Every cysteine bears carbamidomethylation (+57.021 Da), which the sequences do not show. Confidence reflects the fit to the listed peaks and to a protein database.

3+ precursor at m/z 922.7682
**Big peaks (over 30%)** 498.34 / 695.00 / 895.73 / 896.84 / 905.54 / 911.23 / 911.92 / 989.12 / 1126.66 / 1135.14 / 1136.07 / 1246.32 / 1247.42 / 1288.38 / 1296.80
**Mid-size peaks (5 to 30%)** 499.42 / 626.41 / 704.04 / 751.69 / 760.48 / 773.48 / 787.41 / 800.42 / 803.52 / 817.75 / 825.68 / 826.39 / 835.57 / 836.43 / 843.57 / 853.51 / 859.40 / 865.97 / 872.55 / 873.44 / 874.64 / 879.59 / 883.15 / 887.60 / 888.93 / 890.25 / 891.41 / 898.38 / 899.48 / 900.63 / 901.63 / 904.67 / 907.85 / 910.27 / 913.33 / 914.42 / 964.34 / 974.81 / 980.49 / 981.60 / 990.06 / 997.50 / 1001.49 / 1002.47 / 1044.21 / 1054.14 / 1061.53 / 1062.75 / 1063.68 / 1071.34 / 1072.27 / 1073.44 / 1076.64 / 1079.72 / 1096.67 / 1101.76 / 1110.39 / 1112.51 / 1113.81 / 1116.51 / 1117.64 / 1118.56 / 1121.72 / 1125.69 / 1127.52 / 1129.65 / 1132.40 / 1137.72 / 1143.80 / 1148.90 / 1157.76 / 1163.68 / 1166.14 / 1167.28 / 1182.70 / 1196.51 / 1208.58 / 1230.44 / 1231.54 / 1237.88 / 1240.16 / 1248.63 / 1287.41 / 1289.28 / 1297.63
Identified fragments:
y4	498.34
y5 +Q	626.41
y6 +M(ox)	773.48
y7 +N	887.60
y8 +N	1001.49
y9 +D	1116.51
y10 +M	1247.42
y14++	853.51
y19++	1137.72
y20++ +G	1166.14
y21++ +C	1246.32
b9	1061.53
b12++ +VMD	704.04
b13++ +I	760.48
b17++	997.50
b19++ +M(ox)Q	1135.14
b21++ +PL	1240.16
b22++ +I	1296.80
b12-H2O++	695.00
y4 iso1	499.42
y9 iso1	1117.64
Proposed peptides:
- QFCGPARPFVMDIMDNNM(ox)QPLIR: firm
Modifications: oxidation on M18; Calculated monoisotopic mass: 2765.2910 Da; Error: -3.0 ppm; Intensity explained: 30%; Backbone bonds with an ion: 14 of 22

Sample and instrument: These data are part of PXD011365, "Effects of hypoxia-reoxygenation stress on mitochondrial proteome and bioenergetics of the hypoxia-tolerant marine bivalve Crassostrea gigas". This one is from Magallana gigas. Sample conditions: material: gill mitochondria; extract: phosphoprotein-enriched mitochondrial proteins. The sample was digested using trypsin. Low-resolution MS/MS; allow 0.5 m/z on fragment masses.